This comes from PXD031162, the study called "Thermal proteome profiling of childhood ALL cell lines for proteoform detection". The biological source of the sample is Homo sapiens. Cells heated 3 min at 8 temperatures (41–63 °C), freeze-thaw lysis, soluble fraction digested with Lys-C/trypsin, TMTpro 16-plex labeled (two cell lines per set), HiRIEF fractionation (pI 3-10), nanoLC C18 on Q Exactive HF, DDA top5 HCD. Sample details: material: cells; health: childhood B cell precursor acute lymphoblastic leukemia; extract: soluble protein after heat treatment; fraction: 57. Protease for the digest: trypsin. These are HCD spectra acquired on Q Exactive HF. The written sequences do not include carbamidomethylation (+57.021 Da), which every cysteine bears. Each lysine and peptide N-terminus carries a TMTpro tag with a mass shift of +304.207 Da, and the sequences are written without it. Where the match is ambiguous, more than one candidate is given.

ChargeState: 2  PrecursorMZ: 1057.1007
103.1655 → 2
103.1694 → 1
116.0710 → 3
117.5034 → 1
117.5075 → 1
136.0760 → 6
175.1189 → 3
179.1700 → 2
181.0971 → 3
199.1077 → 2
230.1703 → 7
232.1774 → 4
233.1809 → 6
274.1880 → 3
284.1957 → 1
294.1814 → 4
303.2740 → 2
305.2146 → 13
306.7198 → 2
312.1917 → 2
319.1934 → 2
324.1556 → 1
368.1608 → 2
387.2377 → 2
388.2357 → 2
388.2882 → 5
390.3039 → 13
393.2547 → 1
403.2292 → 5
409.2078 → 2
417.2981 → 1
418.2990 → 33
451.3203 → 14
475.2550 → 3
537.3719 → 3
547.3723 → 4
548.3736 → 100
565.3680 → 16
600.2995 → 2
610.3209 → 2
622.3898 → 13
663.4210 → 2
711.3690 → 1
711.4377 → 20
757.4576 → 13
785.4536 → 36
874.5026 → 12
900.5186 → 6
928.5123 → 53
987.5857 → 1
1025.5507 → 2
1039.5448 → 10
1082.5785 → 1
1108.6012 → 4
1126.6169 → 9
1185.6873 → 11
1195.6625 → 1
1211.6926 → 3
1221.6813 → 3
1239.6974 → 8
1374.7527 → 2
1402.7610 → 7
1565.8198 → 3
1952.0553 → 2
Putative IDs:
* LFGYE[Methyl]PTIYYPK, probable, 90%
Elemental formula: C92[13C]14H155N15[15N]4O25 | Monoisotopic mass: 2112.1793 Da | Mass error: +3.6 ppm | From protein: NAD(P)H-hydrate epimerase (NAXE, Q8NCW5) | Residues: 133-144 | Observed mass: 2112.187 Da | Residues the ladder does not order: P6-T7
Annotation: 451.3203 -> y(1) +K, 548.3736 -> y(2) +P, 711.4377 -> y(3) +Y, 874.5026 -> y(4) +Y, 987.5857 -> y(5) +I, 1185.6873 -> y(7) +PT, 418.2990 -> b(1) +L, 565.3680 -> b(2) +F, 622.3898 -> b(3) +G, 785.4536 -> b(4) +Y, 928.5123 -> b(5) +E[Methyl], 1126.6169 -> b(7) +PT, 1239.6974 -> b(8) +I, 1402.7610 -> b(9) +Y, 1565.8198 -> b(10) +Y, 1108.6012 -> b(7)-H2O, 1221.6813 -> b(8)-H2O, 390.3039 -> a(1), 537.3719 -> a(2), 757.4576 -> a(4), 900.5186 -> a(5), 181.0971 -> internal PT-H2O, 199.1077 -> internal PT, 294.1814 -> internal PTI-H2O, 312.1917 -> internal PTI, 368.1608 -> internal FGY, 475.2550 -> internal PTIY, 136.0760 -> immonium Y, 305.2146 -> tag ion